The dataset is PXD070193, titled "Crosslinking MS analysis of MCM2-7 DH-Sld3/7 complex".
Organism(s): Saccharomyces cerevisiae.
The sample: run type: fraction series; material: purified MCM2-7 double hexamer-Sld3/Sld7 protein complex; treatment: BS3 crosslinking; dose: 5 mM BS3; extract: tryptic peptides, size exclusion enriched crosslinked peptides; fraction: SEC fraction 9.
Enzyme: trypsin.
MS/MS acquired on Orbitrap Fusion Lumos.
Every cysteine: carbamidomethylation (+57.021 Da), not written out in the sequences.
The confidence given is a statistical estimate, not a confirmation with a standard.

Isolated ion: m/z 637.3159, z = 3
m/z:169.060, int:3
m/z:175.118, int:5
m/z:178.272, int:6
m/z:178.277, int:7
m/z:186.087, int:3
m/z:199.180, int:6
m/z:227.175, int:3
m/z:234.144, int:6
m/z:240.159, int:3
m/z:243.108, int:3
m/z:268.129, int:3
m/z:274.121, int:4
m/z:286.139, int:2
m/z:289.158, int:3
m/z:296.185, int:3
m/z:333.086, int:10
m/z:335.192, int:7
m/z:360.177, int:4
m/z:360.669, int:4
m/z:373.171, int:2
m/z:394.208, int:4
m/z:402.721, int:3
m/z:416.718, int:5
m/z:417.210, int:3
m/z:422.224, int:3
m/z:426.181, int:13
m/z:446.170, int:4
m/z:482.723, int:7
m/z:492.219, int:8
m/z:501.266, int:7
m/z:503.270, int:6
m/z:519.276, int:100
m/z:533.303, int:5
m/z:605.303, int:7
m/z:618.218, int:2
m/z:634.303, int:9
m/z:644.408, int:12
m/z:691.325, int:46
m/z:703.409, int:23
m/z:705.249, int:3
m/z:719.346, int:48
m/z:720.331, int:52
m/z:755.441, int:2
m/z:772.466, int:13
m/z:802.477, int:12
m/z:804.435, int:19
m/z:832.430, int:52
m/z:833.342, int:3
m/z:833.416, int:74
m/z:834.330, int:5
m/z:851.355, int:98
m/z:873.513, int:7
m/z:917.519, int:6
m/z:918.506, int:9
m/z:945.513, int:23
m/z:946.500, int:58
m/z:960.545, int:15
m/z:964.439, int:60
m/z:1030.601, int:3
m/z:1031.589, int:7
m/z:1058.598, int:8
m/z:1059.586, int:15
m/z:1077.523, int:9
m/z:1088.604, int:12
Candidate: YRGDIN[+0.9840]ILLCGDPSTSK 0.98
Mods: deamidation on N6; Molecular formula: C81H132N22O29S; Theoretical neutral mass: 1908.9251 Da; Precursor error: +0.4 ppm; Matched intensity: 67%; Protein match: DNA replication licensing factor MCM4 (MCM4, P30665); Location: 558-574
Identified fragments: 199.180 = int. IL-28, 227.175 = int. IL, 234.144 = y2, 274.121 = int. LC, 286.139 = int. GDI, 333.086 = int. CGD, 335.192 = y3, 360.669 = b6^2+, 373.171 = int. PSTS, 417.210 = b7^2+, 422.224 = y4, 426.181 = y8^2+, 446.170 = int. LCGD, 482.723 = y9^2+, 492.219 = b4, 501.266 = y5-18, 519.276 = y5, 605.303 = b5, 634.303 = y6, 691.325 = y7, 720.331 = b6, 833.342 = y8-18, 833.416 = b7, 834.330 = y8-17, 851.355 = y8, 918.506 = a8, 946.500 = b8, 964.439 = y9, 1031.589 = a9, 1059.586 = b9, 1077.523 = y10